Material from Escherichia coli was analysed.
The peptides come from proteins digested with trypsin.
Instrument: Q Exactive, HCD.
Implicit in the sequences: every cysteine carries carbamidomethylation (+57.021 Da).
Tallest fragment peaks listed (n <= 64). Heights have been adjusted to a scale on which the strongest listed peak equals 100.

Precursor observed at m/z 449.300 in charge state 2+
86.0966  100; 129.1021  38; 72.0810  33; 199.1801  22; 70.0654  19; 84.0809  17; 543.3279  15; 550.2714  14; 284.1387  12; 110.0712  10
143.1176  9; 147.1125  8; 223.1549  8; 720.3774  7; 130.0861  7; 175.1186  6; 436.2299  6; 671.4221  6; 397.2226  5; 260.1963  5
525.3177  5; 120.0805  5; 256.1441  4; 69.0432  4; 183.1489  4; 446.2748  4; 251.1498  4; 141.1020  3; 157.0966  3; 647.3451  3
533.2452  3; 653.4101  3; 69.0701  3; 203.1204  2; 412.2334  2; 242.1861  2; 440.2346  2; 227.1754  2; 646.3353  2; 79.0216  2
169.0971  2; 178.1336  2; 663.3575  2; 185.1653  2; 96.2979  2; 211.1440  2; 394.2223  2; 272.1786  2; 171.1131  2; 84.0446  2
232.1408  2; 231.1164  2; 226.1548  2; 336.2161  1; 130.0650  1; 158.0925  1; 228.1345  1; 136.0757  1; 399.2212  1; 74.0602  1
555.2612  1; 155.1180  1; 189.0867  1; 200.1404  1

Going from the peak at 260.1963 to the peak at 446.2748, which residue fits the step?
Subtraction gives 186.0785, which matches the residue mass of tryptophan (W) (186.0793).

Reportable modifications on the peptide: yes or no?
The answer is no.

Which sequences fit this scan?
LIKPWLK
Match probability: 0.98

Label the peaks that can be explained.
70.0654 is Imm-P | 84.0809 is Imm-K-NH3 | 86.0966 is Imm-L/I | 129.1021 is y1-H2O | 130.0861 is y1-NH3 | 147.1125 is y1 | 199.1801 is a2 | 226.1548 is int KP | 227.1754 is b2 | 242.1861 is y2-H2O | 256.1441 is int PW-CO | 260.1963 is y2 | 284.1387 is int PW | 336.2161 is y5(2+) | 397.2226 is int PWL | 412.2334 is int KPW | 446.2748 is y3 | 525.3177 is y4-H2O | 543.3279 is y4 | 671.4221 is y5